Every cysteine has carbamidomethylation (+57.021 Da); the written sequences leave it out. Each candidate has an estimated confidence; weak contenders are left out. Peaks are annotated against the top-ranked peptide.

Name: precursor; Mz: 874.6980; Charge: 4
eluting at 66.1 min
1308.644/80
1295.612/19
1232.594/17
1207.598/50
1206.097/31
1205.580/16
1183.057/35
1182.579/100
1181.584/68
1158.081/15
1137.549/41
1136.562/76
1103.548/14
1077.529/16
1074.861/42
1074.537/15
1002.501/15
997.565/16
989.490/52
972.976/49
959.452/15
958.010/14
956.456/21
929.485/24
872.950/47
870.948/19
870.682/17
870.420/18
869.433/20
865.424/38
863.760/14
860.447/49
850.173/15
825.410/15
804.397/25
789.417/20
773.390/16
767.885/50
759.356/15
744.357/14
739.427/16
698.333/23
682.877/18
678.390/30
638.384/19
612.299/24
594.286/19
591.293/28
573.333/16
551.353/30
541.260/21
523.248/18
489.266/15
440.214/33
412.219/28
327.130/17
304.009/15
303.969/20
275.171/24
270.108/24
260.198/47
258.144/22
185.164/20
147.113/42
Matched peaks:
mz,ion
147.11,y_1+ +K
275.17,y_2+ +Q
489.27,y_4+ +VD
1181.58,y_10+
591.29,y_10++
1295.61,y_11+ +N
767.89,b_16++
872.95,b_18++ +PL
929.49,b_19++ +L
958.01,b_20++ +G
1158.08,b_24++
1074.54,b_32+++
258.14,y_2-NH3+
412.22,y_7-NH3++
972.98,y_18-NH3++
759.36,b_16-NH3++
870.42,precursor-NH3++++
1182.58,y_10+ isotope
Best candidate: VPAQEGQDASGARPAVPLLGSQANPEDTHLVDQK
Confidence: fairly high
Mods: none
Mass error: +6.8 ppm
Share of listed intensity explained: 33%
Bond coverage: 9 of 33
Further peaks fit a co-eluting peptide: GPDGLTAFEATDNQAIK, charge 2, m/z 874.43; its peaks: y_2+ 260.20, b_3+ 270.11, b_4+ 327.13, b_5+ 440.21, b_6+ 541.26, y_5+ 573.33, b_7+ 612.30, y_8+ 860.45, b_10+ 959.45, y_9+ 989.49, y_10+ 1136.56, y_11+ 1207.60, y_12+ 1308.64

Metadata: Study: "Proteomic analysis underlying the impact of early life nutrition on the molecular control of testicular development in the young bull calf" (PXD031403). This one is from Bos taurus. Conditions of this sample: material: testes parenchyma. The proteins had been digested by trypsin. Instrument: Q Exactive (fragmentation by HCD).